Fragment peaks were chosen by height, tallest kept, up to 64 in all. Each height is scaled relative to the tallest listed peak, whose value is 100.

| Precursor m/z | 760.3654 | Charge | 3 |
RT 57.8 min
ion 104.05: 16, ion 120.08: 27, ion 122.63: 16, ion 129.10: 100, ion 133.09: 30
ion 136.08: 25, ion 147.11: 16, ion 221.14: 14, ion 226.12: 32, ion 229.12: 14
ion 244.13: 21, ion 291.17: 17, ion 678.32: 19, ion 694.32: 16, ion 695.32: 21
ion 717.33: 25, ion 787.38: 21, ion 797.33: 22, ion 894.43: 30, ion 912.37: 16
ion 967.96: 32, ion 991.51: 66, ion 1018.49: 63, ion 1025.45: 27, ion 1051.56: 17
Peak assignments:
147.11 y1 +K
291.17 y3 +SG
797.33 y7
912.37 y8 +D
1025.45 y9 +L
694.32 y12++ +YAK
894.43 y16++
967.96 y17++ +F
1018.49 y18++ +T
244.13 b2 +DK
129.10 y1-H2O
226.12 b2-H2O
120.08 immonium F
136.08 immonium Y
Possible peptides: {"DKTFTIADYAKLDFDEDSGK": 0.90}
Theoretical neutral mass: 2278.0641 Da | Error: +4.5 ppm | Intensity explained: 63% | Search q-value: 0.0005 | Source protein: S-layer protein (slp, Q6M088) | Stretches of unproven order: D1-K2, T5-D8, Y9-K11, F14-D17, S18-G19

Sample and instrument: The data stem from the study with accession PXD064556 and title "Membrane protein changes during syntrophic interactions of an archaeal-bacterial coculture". The study covers Nitratidesulfovibrio vulgaris str. Hildenborough and Methanococcus maripaludis S2. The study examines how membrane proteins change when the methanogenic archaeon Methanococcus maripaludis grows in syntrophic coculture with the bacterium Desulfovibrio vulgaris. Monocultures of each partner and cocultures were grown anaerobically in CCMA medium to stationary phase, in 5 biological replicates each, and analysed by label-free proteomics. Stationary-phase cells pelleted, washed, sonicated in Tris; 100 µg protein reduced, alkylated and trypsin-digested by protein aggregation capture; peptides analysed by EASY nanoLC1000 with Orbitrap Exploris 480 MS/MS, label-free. Conditions of this sample: treatment: monoculture; material: whole cells; medium: CCMA medium, anaerobic, 37 °C; time: stationary phase. Protease used: trypsin. Fragment spectra were generated by HCD and measured on Orbitrap Exploris 480.